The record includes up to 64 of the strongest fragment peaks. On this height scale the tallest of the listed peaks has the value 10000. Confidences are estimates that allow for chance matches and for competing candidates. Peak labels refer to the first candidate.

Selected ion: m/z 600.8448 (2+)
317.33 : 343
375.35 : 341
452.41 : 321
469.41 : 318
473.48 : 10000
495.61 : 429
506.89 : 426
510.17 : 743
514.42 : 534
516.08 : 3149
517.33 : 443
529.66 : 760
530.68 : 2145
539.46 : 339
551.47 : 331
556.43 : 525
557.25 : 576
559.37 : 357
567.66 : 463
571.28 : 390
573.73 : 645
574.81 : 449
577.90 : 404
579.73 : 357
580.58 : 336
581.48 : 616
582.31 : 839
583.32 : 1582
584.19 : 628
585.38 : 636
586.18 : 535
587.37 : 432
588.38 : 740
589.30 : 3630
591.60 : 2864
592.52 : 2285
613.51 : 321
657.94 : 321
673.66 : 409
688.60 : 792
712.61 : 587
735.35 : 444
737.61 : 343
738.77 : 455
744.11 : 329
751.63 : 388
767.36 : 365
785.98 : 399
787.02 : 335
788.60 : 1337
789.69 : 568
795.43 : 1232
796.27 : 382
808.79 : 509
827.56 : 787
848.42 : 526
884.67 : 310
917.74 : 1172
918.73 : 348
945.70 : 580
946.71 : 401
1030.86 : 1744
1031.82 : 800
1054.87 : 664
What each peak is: y_3 +AVK (317.33), y_5 +IV (529.66), y_7 +GS (673.66), y_8 +D (788.60), y_9 +E (917.74), y_10 +L (1030.86), y_10++ (516.08), b_6 (585.38), b_9 +SIV (884.67), b_11 +AV (1054.87), y_8 13C (789.69), y_9 13C (918.73), y_10 13C (1031.82)
Proposed peptide: AVLEDGSIVAVK - very high
Modified residues: none; Chemical formula: C53H93N13O18; Precursor error: -0.9 ppm; Backbone bonds with an ion: 8 of 11; Precursor neutral mass: 1199.675 Da; Residues the ladder does not order: A1-V2, I8-V9, A10-V11

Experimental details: Source organism: Selaginella moellendorffii. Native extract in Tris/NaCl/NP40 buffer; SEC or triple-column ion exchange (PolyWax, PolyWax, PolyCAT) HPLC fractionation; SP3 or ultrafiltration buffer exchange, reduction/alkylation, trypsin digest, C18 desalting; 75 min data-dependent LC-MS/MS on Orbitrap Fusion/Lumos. The protease here was trypsin. Spectra from Orbitrap Fusion Lumos. Expect fragment mass errors of up to 0.5 m/z.